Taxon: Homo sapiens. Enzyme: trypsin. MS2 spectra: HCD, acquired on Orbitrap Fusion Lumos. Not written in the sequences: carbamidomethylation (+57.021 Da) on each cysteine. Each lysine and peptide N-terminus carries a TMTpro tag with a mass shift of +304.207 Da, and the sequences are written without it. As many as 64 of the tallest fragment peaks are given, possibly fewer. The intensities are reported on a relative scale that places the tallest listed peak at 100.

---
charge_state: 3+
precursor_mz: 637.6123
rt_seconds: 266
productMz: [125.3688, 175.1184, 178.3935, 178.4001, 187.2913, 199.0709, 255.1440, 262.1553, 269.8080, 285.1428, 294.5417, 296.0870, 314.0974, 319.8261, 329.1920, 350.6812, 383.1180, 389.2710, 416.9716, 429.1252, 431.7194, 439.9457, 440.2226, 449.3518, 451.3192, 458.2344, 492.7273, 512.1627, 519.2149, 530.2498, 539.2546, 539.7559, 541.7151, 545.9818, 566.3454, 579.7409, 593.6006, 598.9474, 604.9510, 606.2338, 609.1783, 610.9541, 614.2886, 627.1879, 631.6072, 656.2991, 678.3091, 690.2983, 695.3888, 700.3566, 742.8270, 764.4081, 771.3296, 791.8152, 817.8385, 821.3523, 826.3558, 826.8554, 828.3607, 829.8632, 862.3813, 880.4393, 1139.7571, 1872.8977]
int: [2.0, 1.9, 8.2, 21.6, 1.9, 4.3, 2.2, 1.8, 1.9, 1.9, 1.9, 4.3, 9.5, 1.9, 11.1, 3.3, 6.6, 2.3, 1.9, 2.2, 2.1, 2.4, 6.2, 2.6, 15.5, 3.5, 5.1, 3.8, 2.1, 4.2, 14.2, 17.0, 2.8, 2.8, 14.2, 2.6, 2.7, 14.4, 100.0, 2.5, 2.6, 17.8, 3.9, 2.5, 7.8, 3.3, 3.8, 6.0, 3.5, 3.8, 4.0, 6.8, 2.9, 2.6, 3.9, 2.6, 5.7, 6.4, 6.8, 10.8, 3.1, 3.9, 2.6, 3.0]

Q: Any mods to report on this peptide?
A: Yes. Mods: phosphorylation on S8.

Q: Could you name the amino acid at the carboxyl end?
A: Arginine, i.e. R.

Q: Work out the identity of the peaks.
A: 175.1184: y1, 329.1920: y3, 458.2344: y4, 541.7151: y9++, 606.2338: y10++, 700.3566: b3, 350.6812: b3++, 791.8152: b10++, 255.1440: y2-NH3, 440.2226: y4-H2O, 656.2991: y6-H3PO4, 771.3296: y7-H3PO4, 492.7273: y9-H3PO4++, 690.2983: y12-H3PO4++, 678.3091: b9-H3PO4++, 742.8270: b10-H3PO4++, 604.9510: prec-H3PO4+++, 631.6072: prec-H2O+++

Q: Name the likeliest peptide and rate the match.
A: EHEEGRDS(+79.97)EEGPR, probability 99%

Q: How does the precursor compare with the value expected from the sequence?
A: Since the calculated m/z is 637.6115, the error works out to +1.2 ppm.

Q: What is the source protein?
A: Hepatoma-derived growth factor-related protein 2 (HDGFL2, Q7Z4V5), residues 618 to 630.

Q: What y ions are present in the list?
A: y1, y3, y4, y9 and y10.

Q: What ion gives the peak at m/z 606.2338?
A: The peak at m/z 606.2338 is assigned to y10++, which represents the last 10 residues (EGRDSEEGPR), charge 2+.